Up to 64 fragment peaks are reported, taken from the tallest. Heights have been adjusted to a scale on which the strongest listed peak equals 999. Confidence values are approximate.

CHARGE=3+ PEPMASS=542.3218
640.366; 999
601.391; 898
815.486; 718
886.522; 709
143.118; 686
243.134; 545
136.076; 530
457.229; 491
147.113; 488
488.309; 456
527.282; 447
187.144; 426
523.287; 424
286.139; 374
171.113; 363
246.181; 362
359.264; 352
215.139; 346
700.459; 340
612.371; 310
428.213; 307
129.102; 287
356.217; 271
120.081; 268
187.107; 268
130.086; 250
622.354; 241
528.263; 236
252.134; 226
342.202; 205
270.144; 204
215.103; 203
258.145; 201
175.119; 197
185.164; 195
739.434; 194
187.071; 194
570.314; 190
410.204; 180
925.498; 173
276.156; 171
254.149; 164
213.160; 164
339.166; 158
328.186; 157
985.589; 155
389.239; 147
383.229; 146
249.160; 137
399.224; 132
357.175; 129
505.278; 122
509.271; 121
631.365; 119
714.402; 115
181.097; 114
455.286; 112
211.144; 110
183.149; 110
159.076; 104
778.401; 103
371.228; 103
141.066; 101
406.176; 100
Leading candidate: LPTASAVVADVIEIVK [0.99]
Mass error: -0.7 ppm
Share of listed intensity explained: 61%
Source protein: Homoserine dehydrogenase (Cthe_1376, A3DF79)
Organism: Acetivibrio thermocellus
Residues whose order the peaks leave open: L1-P2, T3-A4, S5-V7
Fragment matches:
129.10  y1-H2O
130.09  y1-NH3
147.11  y1
183.15  a2
211.14  b2
246.18  y2
252.13  int. PTA-H2O
258.15  int. SAV
270.14  int. PTA
286.14  int. VAD
328.19  int. DVI
342.20  int. VIE
356.22  int. IEI
357.18  int. PTAS
359.26  y3
383.23  b4
399.22  int. ADVI
428.21  int. PTASA
455.29  int. VIEI
457.23  int. DVIE
488.31  y4
523.29  b6-H2O
527.28  int. PTASAV
601.39  y5
612.37  a7
622.35  b7-H2O
640.37  b7
700.46  y6
739.43  b8
815.49  y7
886.52  y8
925.50  b10
985.59  y9

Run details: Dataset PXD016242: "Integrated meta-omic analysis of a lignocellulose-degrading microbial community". Proteins were cut into peptides with trypsin. Which instrument and fragmentation? Q Exactive and HCD.